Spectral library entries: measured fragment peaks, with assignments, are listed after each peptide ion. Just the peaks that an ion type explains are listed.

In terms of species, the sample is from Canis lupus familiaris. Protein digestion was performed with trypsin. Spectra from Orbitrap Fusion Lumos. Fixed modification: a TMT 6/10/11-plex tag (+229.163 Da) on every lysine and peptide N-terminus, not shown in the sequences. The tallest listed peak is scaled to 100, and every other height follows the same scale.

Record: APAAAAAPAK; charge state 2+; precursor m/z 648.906
169.097	11	internal-PA
230.171	89	intact tag
240.135	11	internal-PAA
273.213	46	a1
301.208	71	b1
311.172	15	internal-PAAA
376.277	31	y1
382.210	18	internal-PAAAA
398.262	6	b2
441.305	5	a3
447.315	4	y2
453.249	9	internal-PAAAAA
469.300	8	b3
512.340	5	a4
540.338	18	b4
544.370	100	y3
611.376	24	b5
615.407	39	y4
654.417	4	a6
682.413	32	b6
686.446	30	y5
753.451	29	b7
757.483	18	y6
828.523	10	y7
899.559	7	y8
921.535	3	b9
996.614	52	y9
Assignment confidence: 99%

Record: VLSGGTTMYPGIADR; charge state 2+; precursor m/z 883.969
136.075	17	imm. Y
175.119	54	y1
230.170	100	intact tag
268.165	13	internal-PGI
273.118	12	y2-NH3
301.244	44	a1
329.239	76	b1
442.323	16	b2
529.356	13	b3
611.315	21	y6-NH3
628.341	34	y6
643.399	11	b5
791.404	17	y7
827.486	14	b7-H2O
845.498	22	b7
874.958	11	p-H2O(2+)
922.437	11	y8
958.526	13	b8-H2O
976.536	32	b8
1139.595	14	b9
1238.582	12	y12
1325.616	55	y13
1438.700	39	y14
Assignment confidence: 99%

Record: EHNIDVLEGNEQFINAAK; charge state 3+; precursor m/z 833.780
110.071	4	imm. H
120.080	3	imm. F
215.103	2	internal-DV
230.169	22	intact tag
283.104	4	internal-EGN-H2O
301.114	3	internal-EGN
305.661	10	b3(2+)
359.213	6	b1
376.276	27	y1
447.313	23	y2
468.276	3	a2
496.272	7	b2
518.350	17	y3
525.793	6	b7(2+)
590.314	9	b8(2+)
610.315	17	b3
615.367	7	y4-NH3
618.828	4	b9(2+)
632.393	32	y4
723.396	8	b4
740.366	4	b11(2+)
745.476	15	y5
838.425	100	b5
892.546	11	y6
937.494	42	b6
1050.582	12	b7
1179.618	10	b8
1236.647	4	b9
Assignment confidence: 99%

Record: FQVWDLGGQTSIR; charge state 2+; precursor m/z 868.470
175.119	22	y1
228.134	14	internal-QV
230.170	71	intact tag
349.243	24	a1
377.238	57	b1
477.302	24	a2
505.297	69	b2
576.370	21	a3
604.365	36	b3
718.386	15	y7
831.469	100	y8
905.472	69	b5
946.496	21	y9
1018.561	23	b6
1075.586	15	b7
1231.645	23	y11
1359.695	18	y12
Assignment confidence: 99%

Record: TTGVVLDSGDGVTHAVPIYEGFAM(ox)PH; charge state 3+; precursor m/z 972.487
110.071	73	imm. H
120.081	10	imm. F
156.076	61	y1
209.104	20	internal-HA
211.119	11	internal-TH-CO
230.170	33	intact tag
235.119	51	y2-H2O
239.114	13	internal-TH
253.130	100	y2
310.151	16	internal-THA
331.218	18	b1
336.167	15	y3-CH4SO
471.203	13	y4
560.364	21	a4
588.356	69	b4
611.294	27	y6-CH4SO
687.425	82	b5
784.912	37	b14(2+)
800.509	43	b6
820.430	34	b15(2+)
903.396	19	y8-CH4SO
915.536	65	b7
975.032	14	b18(2+)
1113.538	26	y10-CH4SO
1174.620	28	b10
1231.642	39	b11
1330.706	30	b12
1413.742	33	b13-H2O
1431.752	26	b13
1550.804	23	b14-H2O
1738.922	19	b16
Assignment confidence: 98%

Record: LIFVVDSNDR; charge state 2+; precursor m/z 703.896
158.092	9	y1-NH3
175.119	58	y1
230.170	93	intact tag
273.120	7	y2-NH3
315.259	26	a1
343.254	86	b1
428.343	9	a2
456.339	41	b2
474.195	12	y4-NH3
491.221	100	y4
575.412	10	a3
603.407	57	b3
801.546	11	b5
804.383	10	y7
916.573	25	b6
951.454	39	y8
1064.536	42	y9
Assignment confidence: 99%